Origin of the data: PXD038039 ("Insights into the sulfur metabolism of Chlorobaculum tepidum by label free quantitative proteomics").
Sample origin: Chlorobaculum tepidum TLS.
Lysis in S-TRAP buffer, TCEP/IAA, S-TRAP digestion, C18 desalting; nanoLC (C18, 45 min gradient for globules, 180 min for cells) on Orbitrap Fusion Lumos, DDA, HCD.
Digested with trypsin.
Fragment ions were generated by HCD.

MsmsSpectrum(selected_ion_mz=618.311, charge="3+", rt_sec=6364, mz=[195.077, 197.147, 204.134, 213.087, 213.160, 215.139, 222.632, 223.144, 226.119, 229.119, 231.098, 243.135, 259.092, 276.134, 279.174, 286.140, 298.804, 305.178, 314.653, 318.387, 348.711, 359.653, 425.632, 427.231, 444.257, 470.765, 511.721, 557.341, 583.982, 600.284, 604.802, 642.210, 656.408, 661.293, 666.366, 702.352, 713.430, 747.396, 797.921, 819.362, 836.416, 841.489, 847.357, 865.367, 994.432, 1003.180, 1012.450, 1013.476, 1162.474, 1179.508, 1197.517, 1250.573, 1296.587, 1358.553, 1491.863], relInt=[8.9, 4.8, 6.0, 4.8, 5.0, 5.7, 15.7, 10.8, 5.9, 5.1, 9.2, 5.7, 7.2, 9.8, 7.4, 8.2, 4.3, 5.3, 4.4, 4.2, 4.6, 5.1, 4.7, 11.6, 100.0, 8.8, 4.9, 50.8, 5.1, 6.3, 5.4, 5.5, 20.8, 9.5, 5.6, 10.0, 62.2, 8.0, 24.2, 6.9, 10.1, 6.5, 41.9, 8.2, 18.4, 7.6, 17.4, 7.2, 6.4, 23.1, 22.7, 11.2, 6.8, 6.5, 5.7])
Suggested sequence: EETYRGEFQGVLPTAR (confident)
Molecular formula: C81H125N23O27 | Share of listed intensity explained: 67% | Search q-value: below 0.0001 | Protein match: Uncharacterized protein (CT0681, Q8KEK7) | Taxon: Chlorobaculum tepidum
Ions assigned: int. VL at 213.160 | y4^2 at 222.632 | a2 at 231.098 | b2 at 259.092 | int. FQ at 276.134 | y5^2 at 279.174 | y4-NH3 at 427.231 | y4 at 444.257 | y5 at 557.341 | y6 at 656.408 | b5-H2O at 661.293 | y7 at 713.430 | y13^2 at 747.396 | y14^2 at 797.921 | y8 at 841.489 | b7-H2O at 847.357 | b7 at 865.367 | b8-H2O at 994.432 | b10-H2O at 1179.508 | b10 at 1197.517 | b11 at 1296.587